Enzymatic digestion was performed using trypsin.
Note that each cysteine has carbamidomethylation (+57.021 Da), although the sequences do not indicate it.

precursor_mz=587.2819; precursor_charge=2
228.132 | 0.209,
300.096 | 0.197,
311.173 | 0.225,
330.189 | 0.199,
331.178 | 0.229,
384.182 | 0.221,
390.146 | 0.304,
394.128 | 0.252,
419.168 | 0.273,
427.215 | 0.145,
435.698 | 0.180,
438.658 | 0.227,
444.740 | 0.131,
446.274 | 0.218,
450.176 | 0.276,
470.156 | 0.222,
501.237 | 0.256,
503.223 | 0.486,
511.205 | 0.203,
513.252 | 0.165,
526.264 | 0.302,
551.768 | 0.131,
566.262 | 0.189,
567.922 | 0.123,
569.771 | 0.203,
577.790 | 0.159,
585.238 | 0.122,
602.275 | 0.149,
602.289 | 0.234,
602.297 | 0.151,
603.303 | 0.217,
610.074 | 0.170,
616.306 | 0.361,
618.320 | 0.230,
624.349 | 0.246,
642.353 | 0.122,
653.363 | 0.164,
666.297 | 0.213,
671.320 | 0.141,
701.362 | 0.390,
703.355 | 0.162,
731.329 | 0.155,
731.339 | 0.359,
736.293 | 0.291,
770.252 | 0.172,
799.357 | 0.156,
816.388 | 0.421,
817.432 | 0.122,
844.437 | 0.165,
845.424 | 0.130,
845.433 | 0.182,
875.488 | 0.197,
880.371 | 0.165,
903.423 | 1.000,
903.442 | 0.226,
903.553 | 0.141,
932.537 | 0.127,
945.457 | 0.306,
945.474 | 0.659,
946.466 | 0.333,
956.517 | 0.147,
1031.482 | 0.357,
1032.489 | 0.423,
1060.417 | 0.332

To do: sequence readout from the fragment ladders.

A neutral mass of 1172.549 Da follows from the precursor at m/z 587.2819 with charge 2+.

Stepping through the y ions from the C-terminus, beginning from water plus a proton (19.018):
y(n) 390.146: +371.128 = a gap that this step does not resolve
y(n) 503.223: +113.077 = L/I
y(n) 602.297: +99.074 = V
y(n) 701.362: +99.065 = V
y(n) 816.388: +115.026 = D
y(n) 903.423: +87.035 = S
y(n) 1031.482: +128.059 = perhaps Q, or A + G (order unknown)
Delta (MH+ - last y): 142.07 = perhaps A + A

What the steps support is <gap 142.07><gap 128.059>SDVVL<gap 371.128>; they leave the rest open. I and L are not distinguished.

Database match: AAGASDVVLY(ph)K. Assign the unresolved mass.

The gap of 142.07 is AA, calculated 142.074.
The gap of 128.059 is GA, calculated 128.059.
The gap of 371.128 is Y(ph)K, calculated 371.125.
Whole peptide: calculated 1172.548 Da, measured 1172.549.

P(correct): 99%
Ions assigned:
ion	m/z
y2	390.146
y3	503.223
y10++	551.768
y4	602.297
y5	701.362
y6-NH3	799.357
y6	816.388
y7	903.423
y9	1031.482
y9 isotope	1032.489